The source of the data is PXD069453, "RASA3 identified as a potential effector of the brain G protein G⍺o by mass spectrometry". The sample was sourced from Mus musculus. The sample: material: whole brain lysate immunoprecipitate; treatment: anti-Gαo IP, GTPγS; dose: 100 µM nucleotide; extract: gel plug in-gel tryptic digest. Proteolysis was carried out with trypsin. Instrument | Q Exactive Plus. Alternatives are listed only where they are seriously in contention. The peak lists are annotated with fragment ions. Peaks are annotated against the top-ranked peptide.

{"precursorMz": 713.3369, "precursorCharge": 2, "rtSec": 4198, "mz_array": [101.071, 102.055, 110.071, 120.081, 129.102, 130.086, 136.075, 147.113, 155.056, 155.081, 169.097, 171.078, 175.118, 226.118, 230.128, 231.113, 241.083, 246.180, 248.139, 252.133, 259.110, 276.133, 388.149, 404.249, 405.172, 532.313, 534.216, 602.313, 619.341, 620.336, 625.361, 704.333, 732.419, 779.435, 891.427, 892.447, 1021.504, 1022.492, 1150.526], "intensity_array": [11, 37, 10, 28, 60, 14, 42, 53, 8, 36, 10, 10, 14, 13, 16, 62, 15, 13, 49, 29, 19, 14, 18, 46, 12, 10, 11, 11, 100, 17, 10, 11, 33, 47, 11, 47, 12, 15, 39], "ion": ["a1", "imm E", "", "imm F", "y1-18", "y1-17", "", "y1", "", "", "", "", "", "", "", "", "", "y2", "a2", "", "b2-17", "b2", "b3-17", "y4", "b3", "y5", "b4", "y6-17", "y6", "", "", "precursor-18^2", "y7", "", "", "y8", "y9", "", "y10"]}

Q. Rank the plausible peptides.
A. QFEEC(+57.02)ISQSAVK
ID confidence: 0.99

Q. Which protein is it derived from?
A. Mitofusin-2 (Mfn2, Q80U63), residues 344 to 355.

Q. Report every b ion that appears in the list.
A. b2, b3 and b4.

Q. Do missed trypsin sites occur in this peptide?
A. No missed cleavages.